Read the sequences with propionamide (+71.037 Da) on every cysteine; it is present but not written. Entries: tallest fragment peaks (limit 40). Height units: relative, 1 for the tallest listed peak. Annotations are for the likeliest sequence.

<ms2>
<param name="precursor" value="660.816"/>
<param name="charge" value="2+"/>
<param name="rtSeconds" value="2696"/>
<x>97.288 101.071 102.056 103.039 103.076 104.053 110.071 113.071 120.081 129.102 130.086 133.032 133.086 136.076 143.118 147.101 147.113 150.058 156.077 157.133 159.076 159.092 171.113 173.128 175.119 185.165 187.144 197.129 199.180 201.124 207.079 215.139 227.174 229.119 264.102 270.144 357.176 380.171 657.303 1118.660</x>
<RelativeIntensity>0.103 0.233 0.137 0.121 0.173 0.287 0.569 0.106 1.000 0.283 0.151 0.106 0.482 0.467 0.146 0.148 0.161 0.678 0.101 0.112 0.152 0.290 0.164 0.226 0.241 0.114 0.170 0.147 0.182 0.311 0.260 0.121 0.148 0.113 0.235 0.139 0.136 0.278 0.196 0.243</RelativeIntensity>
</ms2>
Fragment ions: 150.058 y1+ +M; 207.079 y2+ +G; 264.102 y3+ +G; 229.119 b2+ +DL; 357.176 b3+ +Q; 657.303 b5+ +NW; 201.124 a2+; 101.071 immonium Q; 104.053 immonium M; 159.092 immonium W
Assignment: DLQNWISSIGGM 0.99
Modifications: none
Monoisotopic mass: 1319.6180 Da
Share of listed intensity explained: 29%
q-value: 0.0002
Taxon: Homo sapiens
Termini: one end was not made by the enzyme
Order not fixed by the main ion series: D1-L2, N4-W5, I6-I9

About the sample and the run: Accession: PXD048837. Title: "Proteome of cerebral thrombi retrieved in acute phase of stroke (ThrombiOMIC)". Organism of origin: Homo sapiens. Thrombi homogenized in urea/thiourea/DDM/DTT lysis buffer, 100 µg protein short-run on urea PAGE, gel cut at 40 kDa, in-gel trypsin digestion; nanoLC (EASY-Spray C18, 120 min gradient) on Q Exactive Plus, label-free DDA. Sample conditions: material: cerebral thrombus; clinical group: acute ischemic stroke with large vessel occlusion; treatment: mechanical thrombectomy; extract: gel portion 130-40 kDa, in-gel tryptic digest. Protein digestion was performed with trypsin. Fragmentation | HCD.